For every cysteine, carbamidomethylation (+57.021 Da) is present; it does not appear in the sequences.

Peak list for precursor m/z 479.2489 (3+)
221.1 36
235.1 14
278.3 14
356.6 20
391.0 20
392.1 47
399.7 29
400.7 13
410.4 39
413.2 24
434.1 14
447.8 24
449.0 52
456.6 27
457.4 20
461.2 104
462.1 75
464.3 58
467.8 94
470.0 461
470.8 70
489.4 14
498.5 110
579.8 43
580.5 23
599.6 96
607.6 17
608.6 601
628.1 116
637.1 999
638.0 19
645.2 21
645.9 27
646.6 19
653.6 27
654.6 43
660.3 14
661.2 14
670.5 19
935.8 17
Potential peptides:
1. YGGYVLAHNKGEK - 99%
Calculated monoisotopic mass: 1434.7256 Da
Intensity explained: 64%
Backbone bonds with an ion: 8 of 12
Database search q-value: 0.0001
Source protein: Phosphoglucosamine mutase (glmM, A6QJ02)
Protein positions: 29-41
Species: Staphylococcus aureus
Measured neutral mass: 1434.725 Da
Residues the ladder does not order: A7-N9, K10-E12
Fragment assignments:
221.1: b(2)
392.1: y(7) 2+
413.2: a(4)
449.0: y(8) 2+
461.2: y(4)
498.5: y(9) 2+
579.8: y(10) 2+
599.6: y(11)-H2O 2+ or y(11)-NH3 2+
608.6: y(11) 2+
628.1: y(12)-H2O 2+
637.1: y(12) 2+
645.2: b(12) 2+

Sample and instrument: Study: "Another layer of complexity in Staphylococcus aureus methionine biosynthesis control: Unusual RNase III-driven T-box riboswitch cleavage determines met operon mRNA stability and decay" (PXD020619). Organism: Staphylococcus aureus subsp. aureus str. Newman. Protease for the digest: trypsin. Peptide fragmentation: CID. The fragment scans are low resolution (about ±0.5 m/z).